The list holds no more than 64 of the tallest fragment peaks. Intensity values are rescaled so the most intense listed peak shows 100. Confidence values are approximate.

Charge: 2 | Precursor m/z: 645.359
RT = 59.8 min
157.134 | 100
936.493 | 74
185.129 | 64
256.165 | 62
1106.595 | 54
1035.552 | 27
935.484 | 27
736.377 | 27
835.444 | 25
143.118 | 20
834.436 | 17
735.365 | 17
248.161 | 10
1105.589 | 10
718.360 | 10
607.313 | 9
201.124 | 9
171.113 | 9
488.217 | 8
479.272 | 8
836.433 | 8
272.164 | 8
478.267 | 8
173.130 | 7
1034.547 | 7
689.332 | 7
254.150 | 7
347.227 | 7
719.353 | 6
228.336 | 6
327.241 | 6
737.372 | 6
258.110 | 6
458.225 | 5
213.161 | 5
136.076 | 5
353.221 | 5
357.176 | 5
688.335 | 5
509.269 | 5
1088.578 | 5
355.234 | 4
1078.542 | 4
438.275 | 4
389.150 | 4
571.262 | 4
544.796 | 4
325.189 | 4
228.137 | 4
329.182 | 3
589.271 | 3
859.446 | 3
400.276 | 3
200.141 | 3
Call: AIAVTVQEMVTK - firm, 99%
Mods: none
Molecular formula: C56H100N14O18S
Calculated monoisotopic mass: 1288.7061 Da
Intensity explained: 57%
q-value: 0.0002
From protein: Talin-1 (Tln1, P26039)
Location: 1863-1874
Residues whose order the peaks leave open: A1-I2, T11-K12
Fragment assignments:
- 143.12: internal-AV-CO
- 157.13: a2
- 171.11: internal-AV
- 185.13: b2
- 201.12: internal-VT
- 248.16: y2
- 256.17: b3
- 258.11: internal-QE
- 327.24: a4
- 329.18: internal-TVQ
- 347.23: y3
- 355.23: b4
- 357.18: internal-VQE
- 389.15: internal-QEM
- 438.28: b5-H2O
- 458.23: internal-TVQE
- 478.27: y4
- 488.22: internal-VQEM
- 509.27: y9-NH3 2+
- 544.80: y10-NH3 2+
- 607.31: y5
- 735.37: y6
- 834.44: y7
- 935.48: y8
- 1034.55: y9
- 1088.58: y10-NH3
- 1105.59: y10

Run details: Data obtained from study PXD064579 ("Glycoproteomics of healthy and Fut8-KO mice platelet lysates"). Sample source (organism): Mus musculus. Sample details: material: platelet lysate; extract: HILIC glycopeptide enrichment of tryptic peptides. Digestion enzyme: trypsin. Tandem mass spectra were obtained on Orbitrap Exploris 480 by means of HCD fragmentation.